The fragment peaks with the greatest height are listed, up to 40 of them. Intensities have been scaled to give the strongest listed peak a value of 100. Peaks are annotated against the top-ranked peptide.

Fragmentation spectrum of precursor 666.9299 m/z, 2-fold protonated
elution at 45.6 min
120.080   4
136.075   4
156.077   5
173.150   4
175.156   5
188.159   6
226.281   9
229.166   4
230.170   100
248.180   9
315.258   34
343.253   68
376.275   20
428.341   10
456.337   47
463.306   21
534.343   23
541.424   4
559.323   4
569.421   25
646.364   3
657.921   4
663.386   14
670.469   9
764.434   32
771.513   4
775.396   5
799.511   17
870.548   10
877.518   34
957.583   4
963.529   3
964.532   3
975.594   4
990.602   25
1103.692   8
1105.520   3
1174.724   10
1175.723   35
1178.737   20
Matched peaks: whole tag (230.17); a1 (315.26); b1 (343.25); y1 (376.28); a2 (428.34); b2 (456.34); y2 (463.31); y3 (534.34); a3 (541.42); b3 (569.42); y4-NH3 (646.36); p-H2O^2 (657.92); y4 (663.39); b4 (670.47); y5 (764.43); a5 (771.51); b5 (799.51); b6 (870.55); y6 (877.52); b7 (957.58); y7 (990.60)
Peptide: [+229.1629]-LILTEASK[+229.1629]
Probability: 0.50
Close rivals: [+229.1629]-IILTEASK[+229.1629] (prob. 0.50)

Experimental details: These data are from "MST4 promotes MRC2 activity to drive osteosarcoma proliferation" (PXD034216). This sample is of Homo sapiens origin. Experimental condition: strain: SaOS-2; material: osteosarcoma cells; tmt mix: MST4 overexpression and empty vector control, three replicates each. Digestion enzyme: trypsin. For these measurements the instrument was Orbitrap Fusion and fragmentation was done by HCD.